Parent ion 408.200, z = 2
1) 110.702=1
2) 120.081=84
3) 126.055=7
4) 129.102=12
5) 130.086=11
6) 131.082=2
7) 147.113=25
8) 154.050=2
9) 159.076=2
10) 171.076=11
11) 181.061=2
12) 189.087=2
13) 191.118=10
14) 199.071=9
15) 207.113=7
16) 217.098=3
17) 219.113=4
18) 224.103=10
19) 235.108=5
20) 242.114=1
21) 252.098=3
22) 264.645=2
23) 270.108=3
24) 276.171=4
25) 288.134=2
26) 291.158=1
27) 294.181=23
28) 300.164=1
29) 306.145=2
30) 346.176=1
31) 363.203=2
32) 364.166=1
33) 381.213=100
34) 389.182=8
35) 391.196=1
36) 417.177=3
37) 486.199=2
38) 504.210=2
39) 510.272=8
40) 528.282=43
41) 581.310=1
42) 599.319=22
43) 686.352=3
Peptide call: ESAFSFK
Certainty: 99%
Chemical formula: C38H54N8O12
Cleavages seen: 6 of 6
From protein: COP9 signalosome complex subunit 8 (COPS8, Q99627)
Observed mass: 814.385 Da
Order taken from the database: none
Fragment matches:
147.113: y1+
294.181: y2+
381.213: y3+
528.282: y4+
264.645: y4++
599.319: y5+
300.164: y5++
686.352: y6+
129.102: y1-H2O+
130.086: y1-NH3+
276.171: y2-H2O+
363.203: y3-H2O+
510.272: y4-H2O+
581.310: y5-H2O+
291.158: y5-H2O++
199.071: b2-H2O+
270.108: b3-H2O+
417.177: b4-H2O+
504.210: b5-H2O+
189.087: a2+
131.082: internal SA-CO
159.076: internal SA
191.118: internal AF-CO
207.113: internal FS-CO
217.098: internal FS-H2O
219.113: internal AF
235.108: internal FS
288.134: internal SAF-H2O
306.145: internal SAF
120.081: F immonium

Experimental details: Organism of origin: Homo sapiens. Fragmentation used: HCD.